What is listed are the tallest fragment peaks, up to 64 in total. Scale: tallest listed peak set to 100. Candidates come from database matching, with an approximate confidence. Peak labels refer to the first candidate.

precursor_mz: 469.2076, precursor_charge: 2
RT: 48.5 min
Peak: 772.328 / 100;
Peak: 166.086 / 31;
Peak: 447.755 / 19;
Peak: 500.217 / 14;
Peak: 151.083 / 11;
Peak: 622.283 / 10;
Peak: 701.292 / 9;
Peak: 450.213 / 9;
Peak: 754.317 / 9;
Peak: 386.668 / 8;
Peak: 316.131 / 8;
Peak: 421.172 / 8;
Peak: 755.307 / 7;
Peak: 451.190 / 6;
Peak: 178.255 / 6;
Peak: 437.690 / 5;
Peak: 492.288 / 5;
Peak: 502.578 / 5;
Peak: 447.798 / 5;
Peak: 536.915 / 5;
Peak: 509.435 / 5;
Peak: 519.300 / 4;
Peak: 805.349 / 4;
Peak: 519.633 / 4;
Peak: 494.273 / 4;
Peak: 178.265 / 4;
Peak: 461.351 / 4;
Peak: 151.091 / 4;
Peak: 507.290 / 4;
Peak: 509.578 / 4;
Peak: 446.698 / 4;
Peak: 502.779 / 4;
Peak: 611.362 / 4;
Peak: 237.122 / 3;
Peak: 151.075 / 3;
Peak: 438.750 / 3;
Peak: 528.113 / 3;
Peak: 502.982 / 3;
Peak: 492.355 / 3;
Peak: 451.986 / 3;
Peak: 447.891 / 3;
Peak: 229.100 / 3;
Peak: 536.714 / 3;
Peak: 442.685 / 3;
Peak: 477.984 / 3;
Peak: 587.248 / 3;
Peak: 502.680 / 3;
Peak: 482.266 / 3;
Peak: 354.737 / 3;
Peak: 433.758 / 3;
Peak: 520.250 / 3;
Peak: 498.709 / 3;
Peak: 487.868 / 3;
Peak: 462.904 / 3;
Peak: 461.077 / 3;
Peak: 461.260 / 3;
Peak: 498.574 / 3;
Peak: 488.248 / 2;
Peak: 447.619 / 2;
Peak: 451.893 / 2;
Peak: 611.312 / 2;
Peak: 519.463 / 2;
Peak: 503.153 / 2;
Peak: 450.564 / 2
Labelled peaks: y1 166.086, b2 229.100, y2 237.122, b3 316.131, y4-NH3 421.172, b5 500.217, b6 587.248, y6 622.283, b7 701.292, b8-H2O 754.317, b8-NH3 755.307, b8 772.328
Hits:
- MPSPSSNAF: 0.98
Modified residues: none
Molecular formula: C40H60N10O14S
Calculated mass: 936.4011 Da
Error: -0.5 ppm
Share of listed intensity explained: 49%
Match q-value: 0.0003
Species: Homo sapiens
Residues the ladder does not order: M1-P2, P4-S5

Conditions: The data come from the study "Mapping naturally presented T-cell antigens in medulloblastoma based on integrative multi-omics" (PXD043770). The analysed material came from Homo sapiens. The sample: material: brain tumor tissue; clinical group: medulloblastoma; extract: HLA class I immunoprecipitation (W6/32). Was there a digestion step? No, the peptides were measured without protease treatment. The spectra come from Orbitrap Fusion Lumos, and fragmentation was by CID.